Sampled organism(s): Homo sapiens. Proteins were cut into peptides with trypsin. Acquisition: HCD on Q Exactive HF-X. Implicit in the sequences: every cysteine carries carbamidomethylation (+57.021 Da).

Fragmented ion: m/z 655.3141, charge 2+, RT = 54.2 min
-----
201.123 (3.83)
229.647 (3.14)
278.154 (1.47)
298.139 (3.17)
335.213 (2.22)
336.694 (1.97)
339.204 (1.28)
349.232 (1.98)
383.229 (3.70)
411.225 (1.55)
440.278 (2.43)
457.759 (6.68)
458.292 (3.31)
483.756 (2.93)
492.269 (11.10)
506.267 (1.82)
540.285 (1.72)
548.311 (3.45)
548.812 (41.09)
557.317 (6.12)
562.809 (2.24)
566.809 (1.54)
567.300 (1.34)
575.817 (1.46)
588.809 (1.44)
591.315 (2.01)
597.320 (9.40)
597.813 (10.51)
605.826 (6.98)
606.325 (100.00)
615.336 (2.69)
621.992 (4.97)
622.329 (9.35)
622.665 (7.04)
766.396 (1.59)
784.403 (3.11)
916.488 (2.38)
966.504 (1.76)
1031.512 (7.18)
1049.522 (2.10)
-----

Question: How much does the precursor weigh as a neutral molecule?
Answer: 1308.614 Da = 2 × (m/z − 1.00728).

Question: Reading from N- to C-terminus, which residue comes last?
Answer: Arginine (R)

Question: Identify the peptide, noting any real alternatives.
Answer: DLS[+79.9663]LEVDR[+6.0201]DR[+6.0201] [confident, 99%]

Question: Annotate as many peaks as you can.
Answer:
201.123	a2
278.154	y2-H2O
298.139	b3-H3PO4
336.694	y5 2+
411.225	b4-H3PO4
440.278	y3-H2O
457.759	y7 2+
458.292	y3
492.269	y8-H3PO4 2+
506.267	int. EVDR[+6.0201]
548.812	y9-H3PO4 2+
606.325	precursor-H3PO4 2+
784.403	y6-NH3
916.488	b8-H3PO4
1031.512	b9-H3PO4